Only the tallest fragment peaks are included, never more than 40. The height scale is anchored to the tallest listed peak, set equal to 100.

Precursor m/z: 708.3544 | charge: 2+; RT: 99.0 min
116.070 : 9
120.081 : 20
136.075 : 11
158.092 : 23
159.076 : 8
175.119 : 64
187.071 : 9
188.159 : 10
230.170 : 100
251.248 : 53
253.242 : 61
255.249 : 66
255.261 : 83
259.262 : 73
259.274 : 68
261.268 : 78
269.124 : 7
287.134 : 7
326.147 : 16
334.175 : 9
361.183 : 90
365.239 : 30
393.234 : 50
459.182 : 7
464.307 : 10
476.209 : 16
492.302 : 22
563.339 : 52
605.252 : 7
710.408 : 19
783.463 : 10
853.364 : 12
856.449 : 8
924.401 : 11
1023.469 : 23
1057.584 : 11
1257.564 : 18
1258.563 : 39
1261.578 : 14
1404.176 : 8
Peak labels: [(175.119, "y1 +R"), (361.183, "y3 +GE"), (476.209, "y4 +D"), (605.252, "y5 +E"), (853.364, "y7 +FT"), (924.401, "y8 +A"), (1023.469, "y9 +V"), (393.234, "b1 +[TMT6plex]-Y"), (492.302, "b2 +V"), (563.339, "b3 +A"), (710.408, "b4 +F"), (158.092, "y1-NH3"), (287.134, "y2-NH3"), (459.182, "y4-NH3"), (365.239, "a1"), (464.307, "a2"), (120.081, "imm F"), (136.075, "imm Y"), (230.170, "cleaved tag")]
Best hit: [TMT6plex]-YVAFTEDGER - 0.99
PTMs: a TMT 6/10/11-plex tag on the N-terminus | Molecular formula: C60[13C]4H95N14[15N]O21 | Share of listed intensity explained: 47% | Bonds covered: 8 of 9 | Measured neutral mass: 1414.694 Da | Residues the ladder does not order: G8-E9

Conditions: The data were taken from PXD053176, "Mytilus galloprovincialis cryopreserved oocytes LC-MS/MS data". Origin (species): Mytilus galloprovincialis. Conditions of this sample: material: oocytes; multiplexed conditions: seawater control, DMSO 1.5 M, ethylene glycol 1.5 M, each cryoprotectant with flash freezing or monitored slow freezing; fraction: 2. The digest was prepared with trypsin. Acquisition instrument: LTQ Orbitrap Elite.